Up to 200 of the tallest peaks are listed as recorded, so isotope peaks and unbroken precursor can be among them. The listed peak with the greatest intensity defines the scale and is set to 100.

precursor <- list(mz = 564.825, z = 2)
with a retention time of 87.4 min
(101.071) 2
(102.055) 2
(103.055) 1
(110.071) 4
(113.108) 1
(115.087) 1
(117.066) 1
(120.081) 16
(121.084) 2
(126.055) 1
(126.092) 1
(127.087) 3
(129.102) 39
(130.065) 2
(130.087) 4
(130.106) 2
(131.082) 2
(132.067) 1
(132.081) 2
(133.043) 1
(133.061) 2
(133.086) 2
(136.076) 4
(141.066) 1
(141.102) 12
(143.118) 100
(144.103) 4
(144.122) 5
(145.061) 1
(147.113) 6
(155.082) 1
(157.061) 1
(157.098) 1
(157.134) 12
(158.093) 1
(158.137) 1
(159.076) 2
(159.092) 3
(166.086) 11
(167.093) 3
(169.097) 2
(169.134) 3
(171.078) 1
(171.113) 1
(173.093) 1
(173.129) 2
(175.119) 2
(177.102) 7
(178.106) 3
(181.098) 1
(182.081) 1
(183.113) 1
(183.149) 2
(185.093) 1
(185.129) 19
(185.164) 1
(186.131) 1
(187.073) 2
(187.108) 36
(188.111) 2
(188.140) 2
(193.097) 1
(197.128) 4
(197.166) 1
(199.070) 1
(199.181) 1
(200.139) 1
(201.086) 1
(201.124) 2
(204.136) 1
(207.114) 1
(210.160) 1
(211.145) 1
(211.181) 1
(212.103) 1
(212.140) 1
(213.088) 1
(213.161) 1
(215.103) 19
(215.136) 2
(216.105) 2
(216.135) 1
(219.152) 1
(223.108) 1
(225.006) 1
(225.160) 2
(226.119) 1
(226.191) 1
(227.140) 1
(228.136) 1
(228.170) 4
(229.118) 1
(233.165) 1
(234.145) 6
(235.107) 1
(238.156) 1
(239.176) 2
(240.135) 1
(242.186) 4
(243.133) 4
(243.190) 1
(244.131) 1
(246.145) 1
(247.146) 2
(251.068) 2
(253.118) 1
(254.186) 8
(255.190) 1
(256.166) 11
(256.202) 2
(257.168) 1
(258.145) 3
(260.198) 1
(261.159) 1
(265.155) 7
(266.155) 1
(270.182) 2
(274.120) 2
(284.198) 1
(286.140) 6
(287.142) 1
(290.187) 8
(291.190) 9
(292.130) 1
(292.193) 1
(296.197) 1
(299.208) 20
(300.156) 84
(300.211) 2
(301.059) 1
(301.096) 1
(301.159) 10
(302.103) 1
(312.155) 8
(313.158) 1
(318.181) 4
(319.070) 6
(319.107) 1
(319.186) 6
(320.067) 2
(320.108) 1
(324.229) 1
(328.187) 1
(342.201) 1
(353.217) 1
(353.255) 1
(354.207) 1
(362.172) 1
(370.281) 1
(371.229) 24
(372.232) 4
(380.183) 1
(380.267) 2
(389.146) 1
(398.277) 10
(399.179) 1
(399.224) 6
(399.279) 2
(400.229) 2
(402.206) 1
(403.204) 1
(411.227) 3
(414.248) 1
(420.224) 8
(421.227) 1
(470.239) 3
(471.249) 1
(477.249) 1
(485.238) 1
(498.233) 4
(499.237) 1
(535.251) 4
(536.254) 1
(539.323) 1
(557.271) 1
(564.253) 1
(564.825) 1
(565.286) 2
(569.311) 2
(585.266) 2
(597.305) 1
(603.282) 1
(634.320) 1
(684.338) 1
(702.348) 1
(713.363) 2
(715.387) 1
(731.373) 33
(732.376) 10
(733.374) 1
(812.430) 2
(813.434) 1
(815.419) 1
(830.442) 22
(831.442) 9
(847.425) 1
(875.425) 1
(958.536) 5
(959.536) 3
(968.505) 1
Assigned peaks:
mz,ion
129.102,y1-H2O
130.087,y1-NH3
130.106,y1-H2O isotope
143.118,a1
144.122,a1 isotope
147.113,y1
159.092,imm(W)
171.113,b1
216.135,y2-H2O
234.145,y2
296.197,internal-VPV
299.208,b2
300.211,b2 isotope
312.155,internal-PVD
313.158,internal-PVD isotope
370.281,a3
380.267,b3-H2O
389.146,internal-DWS
398.277,b3
399.279,b3 isotope
411.227,internal-VPVD
420.224,y3
421.227,y3 isotope
498.233,internal-PVDW
499.237,internal-PVDW isotope
535.251,y4
536.254,y4 isotope
564.825,prec^2
585.266,internal-PVDWS
634.320,y5
713.363,y6-H2O
731.373,y6
732.376,y6 isotope
733.374,y6 2nd isotope
812.430,y7-H2O
813.434,y7-H2O isotope
830.442,y7
831.442,y7 isotope
958.536,y8
959.536,y8 isotope
Best candidate: [Carbamidomethyl]-IKVPVDWSK [highly likely, 85%]
Molecular formula: C53H85N13O14 | Explained intensity: 40% | Backbone bonds with an ion: 8 of 8 | Protein: Plastin-3 (PLS3, P13797) | Protein positions: 436-444 | Taxon: Homo sapiens | Neutral mass: 1127.635 Da | Order not fixed by the main ion series: none

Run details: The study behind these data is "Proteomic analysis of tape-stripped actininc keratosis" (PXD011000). The specimen is from Homo sapiens. Sample details: material: skin stratum corneum (tape strip); clinical group: actinic keratosis lesion. Proteolysis was carried out with trypsin. Spectra were acquired by HCD fragmentation; the instrument was Q Exactive.